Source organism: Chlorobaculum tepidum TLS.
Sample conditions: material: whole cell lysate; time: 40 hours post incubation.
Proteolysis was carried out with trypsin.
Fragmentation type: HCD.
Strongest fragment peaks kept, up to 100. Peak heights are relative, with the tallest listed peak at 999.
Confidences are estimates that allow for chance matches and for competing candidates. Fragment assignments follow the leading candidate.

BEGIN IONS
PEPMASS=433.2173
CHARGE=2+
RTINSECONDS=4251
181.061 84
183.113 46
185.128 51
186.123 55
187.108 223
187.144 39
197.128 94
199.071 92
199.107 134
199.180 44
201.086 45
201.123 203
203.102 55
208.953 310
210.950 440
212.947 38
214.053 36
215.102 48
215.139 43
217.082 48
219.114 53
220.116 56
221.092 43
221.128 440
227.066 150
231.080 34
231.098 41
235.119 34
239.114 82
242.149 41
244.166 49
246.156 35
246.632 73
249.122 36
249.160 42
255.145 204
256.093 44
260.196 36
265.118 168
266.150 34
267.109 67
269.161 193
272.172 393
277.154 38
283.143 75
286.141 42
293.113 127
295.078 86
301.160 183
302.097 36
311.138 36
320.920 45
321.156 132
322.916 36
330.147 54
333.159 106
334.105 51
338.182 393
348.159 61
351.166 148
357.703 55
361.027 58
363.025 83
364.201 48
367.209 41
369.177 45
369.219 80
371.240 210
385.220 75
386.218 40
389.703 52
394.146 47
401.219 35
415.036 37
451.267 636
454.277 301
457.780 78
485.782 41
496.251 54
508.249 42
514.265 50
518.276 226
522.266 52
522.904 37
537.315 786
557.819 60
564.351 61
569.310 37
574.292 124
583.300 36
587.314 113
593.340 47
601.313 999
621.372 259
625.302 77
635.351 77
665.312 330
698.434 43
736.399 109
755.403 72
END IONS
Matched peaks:
* 183.11 = b2-H2O
* 201.12 = b2
* 255.15 = y2-NH3
* 272.17 = y2
* 301.16 = y5-CH4SO++
* 330.15 = b3-H2O
* 333.16 = y5++
* 348.16 = b3
* 357.70 = y6-CH4SO++
* 371.24 = y3
* 389.70 = y6++
* 401.22 = precursor-CH4SO++
* 454.28 = y4-CH4SO
* 518.28 = y4
* 601.31 = y5-CH4SO
* 665.31 = y5
Rank 1: SIM(ox)M(ox)VPR 99%
Mods: oxidation on M3 and oxidation on M4
Molecular formula: C35H64N10O11S2
Calculated monoisotopic mass: 864.4197 Da
Explained intensity: 29%
Measured neutral mass: 864.420 Da